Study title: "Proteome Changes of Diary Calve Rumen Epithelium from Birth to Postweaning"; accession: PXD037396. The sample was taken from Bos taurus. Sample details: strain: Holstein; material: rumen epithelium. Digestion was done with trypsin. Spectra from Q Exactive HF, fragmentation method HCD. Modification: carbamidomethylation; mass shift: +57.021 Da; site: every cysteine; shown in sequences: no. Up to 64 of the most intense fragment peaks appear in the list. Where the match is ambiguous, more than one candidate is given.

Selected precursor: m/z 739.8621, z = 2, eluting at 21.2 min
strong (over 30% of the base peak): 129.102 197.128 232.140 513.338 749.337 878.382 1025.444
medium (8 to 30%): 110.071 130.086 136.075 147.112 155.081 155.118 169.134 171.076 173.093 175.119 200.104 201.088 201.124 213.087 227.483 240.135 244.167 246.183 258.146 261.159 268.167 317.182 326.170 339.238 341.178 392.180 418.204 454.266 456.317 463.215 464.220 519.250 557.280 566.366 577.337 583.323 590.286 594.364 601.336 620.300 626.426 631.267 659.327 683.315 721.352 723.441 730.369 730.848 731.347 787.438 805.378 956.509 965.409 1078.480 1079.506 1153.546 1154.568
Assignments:
* 1025.444 = y9
* 232.140 = y2
* 878.382 = y8
* 749.337 = y7
* 197.128 = b2
* 175.119 = y1
* 240.135 = internal EK-H2O
* 620.300 = y6
* 731.347 = parent-NH3^2
* 326.170 = b3
* 730.848 = parent-H2O^2
* 601.336 = b5
* 155.081 = internal TA-H2O
* 1153.546 = y10
* 169.134 = a2
* 173.093 = internal TA
* 258.146 = internal EK
* 519.250 = y5
* 454.266 = b4
* 583.323 = b5-H2O
* 730.369 = b6
* 418.204 = y4
Peptide: [Delta:H(2)C(2)]-LGEKFEETTADGR [likely, 80%]